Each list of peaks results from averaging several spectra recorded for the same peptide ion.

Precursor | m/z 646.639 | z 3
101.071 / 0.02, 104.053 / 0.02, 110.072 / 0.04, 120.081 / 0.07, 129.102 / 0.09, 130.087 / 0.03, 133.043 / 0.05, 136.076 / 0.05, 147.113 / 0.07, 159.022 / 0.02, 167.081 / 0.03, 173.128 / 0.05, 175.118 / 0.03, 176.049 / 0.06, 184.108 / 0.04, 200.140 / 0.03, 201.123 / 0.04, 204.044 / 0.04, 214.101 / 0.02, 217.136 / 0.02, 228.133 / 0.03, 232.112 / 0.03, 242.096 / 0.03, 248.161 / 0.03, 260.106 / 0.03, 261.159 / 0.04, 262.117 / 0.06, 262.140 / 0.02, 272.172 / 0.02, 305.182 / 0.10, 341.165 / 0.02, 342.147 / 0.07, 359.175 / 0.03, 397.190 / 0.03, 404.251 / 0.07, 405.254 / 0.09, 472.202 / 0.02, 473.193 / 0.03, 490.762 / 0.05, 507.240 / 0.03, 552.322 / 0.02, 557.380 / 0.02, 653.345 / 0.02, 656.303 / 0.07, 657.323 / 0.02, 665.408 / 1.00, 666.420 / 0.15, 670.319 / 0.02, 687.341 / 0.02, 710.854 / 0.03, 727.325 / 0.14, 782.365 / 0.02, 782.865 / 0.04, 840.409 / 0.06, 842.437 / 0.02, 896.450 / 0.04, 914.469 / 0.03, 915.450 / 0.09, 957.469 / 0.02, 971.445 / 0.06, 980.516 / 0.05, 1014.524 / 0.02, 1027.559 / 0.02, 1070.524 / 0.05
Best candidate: [Carbamyl]-CGSNIDLVSHHEEVLDK [very likely, 90%]
Formula: C80H128N24O30S; Theoretical neutral mass: 1936.8949 Da; Organism: Escherichia coli; Order not fixed by the main ion series: S3-I5, L7-V14
Labelled peaks: 110.072 -> imm H, 129.102 -> y1-18, 130.087 -> y1-17, 147.113 -> y1, 176.049 -> a2, 204.044 -> b2, 262.140 -> y2, 653.345 -> y11^2+, 710.854 -> y12^2+, 782.365 -> b14^2+, 896.450 -> y16^2+

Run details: Species of origin: Escherichia coli. How were the ions fragmented? By HCD.